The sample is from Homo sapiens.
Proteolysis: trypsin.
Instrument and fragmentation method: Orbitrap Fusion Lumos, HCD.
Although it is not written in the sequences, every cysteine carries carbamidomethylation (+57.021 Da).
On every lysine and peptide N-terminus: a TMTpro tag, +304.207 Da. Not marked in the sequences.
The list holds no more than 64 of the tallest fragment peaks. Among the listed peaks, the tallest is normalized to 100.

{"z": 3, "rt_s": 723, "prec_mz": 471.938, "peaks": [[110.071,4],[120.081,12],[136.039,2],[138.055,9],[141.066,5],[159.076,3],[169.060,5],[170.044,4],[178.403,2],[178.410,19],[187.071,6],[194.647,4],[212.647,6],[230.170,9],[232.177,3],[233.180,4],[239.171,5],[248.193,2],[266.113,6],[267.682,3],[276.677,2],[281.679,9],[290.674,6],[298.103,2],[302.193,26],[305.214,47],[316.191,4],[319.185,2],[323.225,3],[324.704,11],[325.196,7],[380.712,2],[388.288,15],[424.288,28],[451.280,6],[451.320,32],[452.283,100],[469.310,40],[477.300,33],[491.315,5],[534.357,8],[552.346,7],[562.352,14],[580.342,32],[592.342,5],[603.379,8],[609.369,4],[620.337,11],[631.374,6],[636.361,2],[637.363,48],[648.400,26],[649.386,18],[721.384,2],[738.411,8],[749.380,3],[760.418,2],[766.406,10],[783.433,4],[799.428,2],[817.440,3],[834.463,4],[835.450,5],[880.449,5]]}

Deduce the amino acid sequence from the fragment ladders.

For the precursor at m/z 471.938 in charge state 3+, the neutral mass is 1412.792 Da.

y series from the C-terminal end, starting value H2O + H+ (19.018):
y1 451.320: +432.302 = K(+304.21)
y2 534.357: +83.037 = T(-18.01)
y3 648.400: +114.043 = N
y ion 834.463: +186.063 = a gap that may be W, or A + D, or E + G (this step gives no order)
From: last y ion; to: whole peptide (MH+); difference: 579.34 = a gap that may be F + Q, after taking off the terminal +304.21 (this step gives no order)

b ladder from the N-terminus, baseline proton = 1.007:
b1 452.283: +451.276 = F with the terminal +304.21
b2 580.342: +128.059 = Q
b3 637.363: +57.021 = G
b4 766.406: +129.043 = E
b5 880.449: +114.043 = N
From the last b ion to the whole peptide (MH+ - H2O): 515.34 = an open gap

The peptide assignment is FQGENT(-h2o)K, for which the calculated mass is 1412.791 Da.

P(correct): 0.90
Identified fragments:
F immonium 120.081
internal-GE-CO 159.076
internal-GE-H2O 169.060
internal-GE 187.071
y2++ 267.682
tag ion 305.214
y3-NH3++ 316.191
y3++ 324.704
y4-NH3++ 380.712
a1 424.288
y1 451.320
b1 452.283
y2 534.357
a2 552.346
b2 580.342
a3 609.369
b3-NH3 620.337
y3-NH3 631.374
b3 637.363
y3 648.400
a4 738.411
b4-NH3 749.380
y4-NH3 760.418
b4 766.406
y5-NH3 817.440
y5 834.463
b5 880.449